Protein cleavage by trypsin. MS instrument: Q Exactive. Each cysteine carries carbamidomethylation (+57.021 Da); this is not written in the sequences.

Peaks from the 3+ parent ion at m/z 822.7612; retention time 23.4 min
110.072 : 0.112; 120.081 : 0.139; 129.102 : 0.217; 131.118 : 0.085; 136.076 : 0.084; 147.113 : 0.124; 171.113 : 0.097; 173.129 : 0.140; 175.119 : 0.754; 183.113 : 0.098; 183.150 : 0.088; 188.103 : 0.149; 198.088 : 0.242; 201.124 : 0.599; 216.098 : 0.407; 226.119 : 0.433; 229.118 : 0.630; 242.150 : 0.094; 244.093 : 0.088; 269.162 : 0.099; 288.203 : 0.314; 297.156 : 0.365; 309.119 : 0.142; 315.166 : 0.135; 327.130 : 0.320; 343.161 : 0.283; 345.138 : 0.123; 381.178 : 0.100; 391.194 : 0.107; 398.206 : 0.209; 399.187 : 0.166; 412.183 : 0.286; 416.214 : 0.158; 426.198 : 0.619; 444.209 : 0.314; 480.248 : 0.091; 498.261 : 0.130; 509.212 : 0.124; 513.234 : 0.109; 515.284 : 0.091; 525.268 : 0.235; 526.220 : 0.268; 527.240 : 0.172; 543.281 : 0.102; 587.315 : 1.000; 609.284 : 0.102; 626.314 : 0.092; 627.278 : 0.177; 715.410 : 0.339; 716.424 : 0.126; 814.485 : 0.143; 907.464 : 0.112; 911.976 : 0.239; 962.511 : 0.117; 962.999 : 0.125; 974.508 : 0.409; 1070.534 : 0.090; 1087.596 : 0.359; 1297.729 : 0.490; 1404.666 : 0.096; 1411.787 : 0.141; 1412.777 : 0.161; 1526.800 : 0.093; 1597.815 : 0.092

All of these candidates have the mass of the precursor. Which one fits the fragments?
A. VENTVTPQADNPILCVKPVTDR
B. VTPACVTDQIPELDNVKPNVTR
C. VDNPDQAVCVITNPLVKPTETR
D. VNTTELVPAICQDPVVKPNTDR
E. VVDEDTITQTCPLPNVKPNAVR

It is A, VENTVTPQADNPILCVKPVTDR. b and y ion matches: 15 for A, 2 for B, 2 for C, 4 for D and 1 for E.

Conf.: secure, 99%
Peak assignments:
mz,ion
587.315,y5
175.119,y1
229.118,b2
426.198,b4-H2O
201.124,a2
1297.729,y11
226.119,internal-PQ
974.508,y8
216.098,internal-NT
297.156,internal-PQA
1087.596,y9
715.410,y6
327.130,internal-DNP
444.209,b4
412.183,internal-PQAD
343.161,b3
198.088,internal-NT-H2O
911.976,y16(2+)
525.268,b5-H2O
398.206,internal-TPQA
416.214,a4
188.103,internal-NT-CO
814.485,y7
315.166,a3
345.138,internal-ENT
962.511,y17(2+)
391.194,y3
543.281,b5
1526.800,y13
626.314,b6-H2O
515.284,a5
244.093,internal-EN